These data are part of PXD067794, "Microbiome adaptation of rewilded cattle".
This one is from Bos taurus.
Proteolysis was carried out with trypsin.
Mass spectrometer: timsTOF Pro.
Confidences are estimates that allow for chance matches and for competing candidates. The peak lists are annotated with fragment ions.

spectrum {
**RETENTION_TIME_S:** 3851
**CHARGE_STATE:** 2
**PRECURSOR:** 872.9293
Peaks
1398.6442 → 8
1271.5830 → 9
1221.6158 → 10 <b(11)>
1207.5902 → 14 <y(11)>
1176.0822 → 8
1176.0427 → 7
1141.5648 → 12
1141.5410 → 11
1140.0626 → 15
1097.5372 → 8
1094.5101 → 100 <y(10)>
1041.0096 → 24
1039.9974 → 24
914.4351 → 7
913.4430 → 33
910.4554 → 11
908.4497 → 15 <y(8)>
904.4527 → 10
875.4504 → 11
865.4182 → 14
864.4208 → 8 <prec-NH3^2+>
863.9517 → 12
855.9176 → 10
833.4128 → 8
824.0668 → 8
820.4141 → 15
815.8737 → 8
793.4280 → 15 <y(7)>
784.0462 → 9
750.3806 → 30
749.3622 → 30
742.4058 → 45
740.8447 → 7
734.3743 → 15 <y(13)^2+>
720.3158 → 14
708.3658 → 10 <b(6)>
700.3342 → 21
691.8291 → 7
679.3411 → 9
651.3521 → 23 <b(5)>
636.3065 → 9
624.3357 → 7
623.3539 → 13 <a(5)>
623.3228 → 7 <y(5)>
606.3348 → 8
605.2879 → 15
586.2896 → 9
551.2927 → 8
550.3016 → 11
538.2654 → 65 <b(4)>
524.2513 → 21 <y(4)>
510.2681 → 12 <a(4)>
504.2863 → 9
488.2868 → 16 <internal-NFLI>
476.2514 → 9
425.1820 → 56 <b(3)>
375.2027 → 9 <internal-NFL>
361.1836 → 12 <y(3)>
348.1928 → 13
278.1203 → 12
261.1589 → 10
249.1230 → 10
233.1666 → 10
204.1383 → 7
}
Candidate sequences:
#1 YNFLIGEDGLVYEGR (prob. 99%)
Modifications: none; Formula: C80H117N19O25; Error: -1.6 ppm; Share of listed intensity explained: 42%; Backbone bonds with an ion: 10 of 14; Protein match: Peptidoglycan recognition protein 1 (PGLYRP1, Q8SPP7); Residues: 89-103; Protein's organism: Bos taurus; Peptide ends: one end was not made by the enzyme; Residues the ladder does not order: Y1-N2, G9-L10, E13-R15